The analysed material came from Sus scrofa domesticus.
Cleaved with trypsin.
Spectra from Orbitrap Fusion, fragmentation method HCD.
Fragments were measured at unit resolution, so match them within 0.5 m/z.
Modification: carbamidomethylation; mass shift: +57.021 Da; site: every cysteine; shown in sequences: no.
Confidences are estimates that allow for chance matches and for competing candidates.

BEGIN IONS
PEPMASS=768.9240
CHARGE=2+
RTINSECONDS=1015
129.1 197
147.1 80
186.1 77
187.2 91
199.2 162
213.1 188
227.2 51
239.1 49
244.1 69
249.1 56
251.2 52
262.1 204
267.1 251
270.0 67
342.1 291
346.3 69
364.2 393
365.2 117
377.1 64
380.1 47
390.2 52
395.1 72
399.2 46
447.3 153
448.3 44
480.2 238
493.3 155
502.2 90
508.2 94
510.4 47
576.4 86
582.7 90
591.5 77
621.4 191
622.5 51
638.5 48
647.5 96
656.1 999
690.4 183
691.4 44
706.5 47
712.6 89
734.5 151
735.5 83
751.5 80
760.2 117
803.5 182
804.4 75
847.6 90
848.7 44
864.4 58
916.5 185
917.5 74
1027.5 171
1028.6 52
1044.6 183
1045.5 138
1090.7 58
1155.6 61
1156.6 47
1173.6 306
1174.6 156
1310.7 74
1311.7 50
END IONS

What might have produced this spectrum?
LLHEQIINEGKDK
Estimated probability: 99%
Close rivals: -

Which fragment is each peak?
m/z 129.1: y1-H2O
m/z 147.1: y1
m/z 199.2: a2
m/z 227.2: b2
m/z 244.1: y2-H2O
m/z 262.1: y2
m/z 346.3: b3-H2O
m/z 364.2: b3
m/z 365.2: b3 isotope
m/z 390.2: y3
m/z 447.3: y4
m/z 448.3: y4 isotope
m/z 493.3: b4
m/z 576.4: y5
m/z 621.4: b5
m/z 622.5: b5 isotope
m/z 638.5: b11 2+
m/z 656.1: y11 2+
m/z 690.4: y6
m/z 691.4: y6 isotope
m/z 706.5: a6
m/z 712.6: y12 2+
m/z 734.5: b6
m/z 735.5: b6 isotope
m/z 760.2: precursor-H2O 2+
m/z 803.5: y7
m/z 804.4: y7 isotope
m/z 847.6: b7
m/z 848.7: b7 isotope
m/z 916.5: y8
m/z 917.5: y8 isotope
m/z 1027.5: y9-NH3
m/z 1028.6: y9-NH3 isotope
m/z 1044.6: y9
m/z 1045.5: y9 isotope
m/z 1090.7: b9
m/z 1155.6: y10-H2O
m/z 1173.6: y10
m/z 1174.6: y10 isotope
m/z 1310.7: y11
m/z 1311.7: y11 isotope